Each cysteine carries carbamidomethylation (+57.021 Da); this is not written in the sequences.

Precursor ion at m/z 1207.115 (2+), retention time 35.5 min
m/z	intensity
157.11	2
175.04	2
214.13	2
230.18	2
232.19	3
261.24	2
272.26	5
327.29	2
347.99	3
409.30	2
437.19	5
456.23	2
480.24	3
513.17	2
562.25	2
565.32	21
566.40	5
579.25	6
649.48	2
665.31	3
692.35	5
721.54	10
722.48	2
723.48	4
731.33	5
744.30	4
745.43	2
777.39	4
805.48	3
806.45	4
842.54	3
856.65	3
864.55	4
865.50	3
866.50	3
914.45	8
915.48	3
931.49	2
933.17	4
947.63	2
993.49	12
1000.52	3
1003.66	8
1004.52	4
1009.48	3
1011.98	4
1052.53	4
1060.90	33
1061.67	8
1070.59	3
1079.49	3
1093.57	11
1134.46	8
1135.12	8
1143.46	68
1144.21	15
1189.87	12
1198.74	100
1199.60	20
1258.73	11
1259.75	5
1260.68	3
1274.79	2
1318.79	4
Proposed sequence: RGHEVIIQAGAGEGSAISDRDFK [99%]
Modifications: none
Calculated monoisotopic mass: 2412.2146 Da
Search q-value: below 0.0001
Organism: Mycolicibacterium smegmatis
Fragment assignments: 409.30 is y3 +DFK | 565.32 is y4 +R | 214.13 is b2 +RG | 480.24 is b4 +HE | 579.25 is b5 +V | 692.35 is b6 +I | 805.48 is b7 +I | 1004.52 is b9 +QA | 1318.79 is b13 | 1060.90 is b21++ | 562.25 is b5-NH3 | 777.39 is a7 | 566.40 is y4 isotope

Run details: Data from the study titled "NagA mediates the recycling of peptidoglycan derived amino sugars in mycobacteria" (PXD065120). The sample comes from Mycolicibacterium smegmatis. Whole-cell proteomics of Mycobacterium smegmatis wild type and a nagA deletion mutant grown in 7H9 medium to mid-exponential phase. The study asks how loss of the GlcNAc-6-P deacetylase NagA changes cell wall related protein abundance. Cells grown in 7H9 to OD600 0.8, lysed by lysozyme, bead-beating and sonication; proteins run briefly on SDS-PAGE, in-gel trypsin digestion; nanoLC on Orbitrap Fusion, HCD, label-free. Sample conditions: material: whole cells; medium: Middlebrook 7H9; time: mid-exponential phase (OD600 0.8); genotype: nagA deletion mutant. enzyme=trypsin. Spectra from Orbitrap Fusion. Fragment tolerance: 0.5 m/z.